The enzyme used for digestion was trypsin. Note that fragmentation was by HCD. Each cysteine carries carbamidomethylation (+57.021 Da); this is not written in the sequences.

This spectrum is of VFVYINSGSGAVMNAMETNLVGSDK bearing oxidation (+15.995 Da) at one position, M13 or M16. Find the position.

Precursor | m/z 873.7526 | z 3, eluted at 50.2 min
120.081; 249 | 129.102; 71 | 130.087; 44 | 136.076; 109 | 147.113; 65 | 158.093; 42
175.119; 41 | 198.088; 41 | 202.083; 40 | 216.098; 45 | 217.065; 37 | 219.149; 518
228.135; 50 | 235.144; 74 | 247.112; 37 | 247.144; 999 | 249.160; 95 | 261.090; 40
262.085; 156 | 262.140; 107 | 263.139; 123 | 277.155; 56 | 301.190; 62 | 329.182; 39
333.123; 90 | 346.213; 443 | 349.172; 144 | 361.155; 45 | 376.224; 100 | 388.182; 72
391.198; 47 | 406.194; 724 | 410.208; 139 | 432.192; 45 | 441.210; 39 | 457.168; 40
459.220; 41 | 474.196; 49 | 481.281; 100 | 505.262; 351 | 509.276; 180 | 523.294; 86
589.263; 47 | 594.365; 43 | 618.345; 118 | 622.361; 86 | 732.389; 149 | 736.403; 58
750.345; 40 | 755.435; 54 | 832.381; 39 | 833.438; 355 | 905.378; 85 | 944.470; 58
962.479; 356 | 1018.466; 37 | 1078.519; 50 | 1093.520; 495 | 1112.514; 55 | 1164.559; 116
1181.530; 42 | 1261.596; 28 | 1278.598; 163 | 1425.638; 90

The signal assigned to y10 at 1093.520, y11 at 1164.559 and y12 at 1278.598 is compatible with M13 and not with M16. With the modification at M13, the peptide reads VFVYINSGSGAVM[+15.9949]NAMETNLVGSDK.

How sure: almost certain, 99%
Assigned peaks:
120.081,imm(F)
129.102,y1-H2O
130.087,y1-NH3
136.076,imm(Y)
147.113,y1
198.088,int. TN-H2O
202.083,int. NS
216.098,int. TN
219.149,a2
228.135,int. IN
235.144,int. VY-CO
247.112,int. VM[+15.9949]
247.144,b2
249.160,int. YI-CO
261.090,int. ME
262.085,int. M[+15.9949]N
262.140,y2
263.139,int. VY
277.155,int. YI
329.182,int. TNL
333.123,int. M[+15.9949]NA
346.213,b3
349.172,y3
361.155,int. VM[+15.9949]N
376.224,int. VYI
388.182,y4-H2O
391.198,int. YIN
406.194,y4
410.208,int. FVY
432.192,int. AVM[+15.9949]N
481.281,a4
505.262,y5
509.276,b4
523.294,int. FVYI
594.365,a5
618.345,y6
622.361,b5
732.389,y7
736.403,b6
833.438,y8
944.470,y9-H2O
962.479,y9
1078.519,b11-NH3
1093.520,y10
1164.559,y11
1278.598,y12
1425.638,y13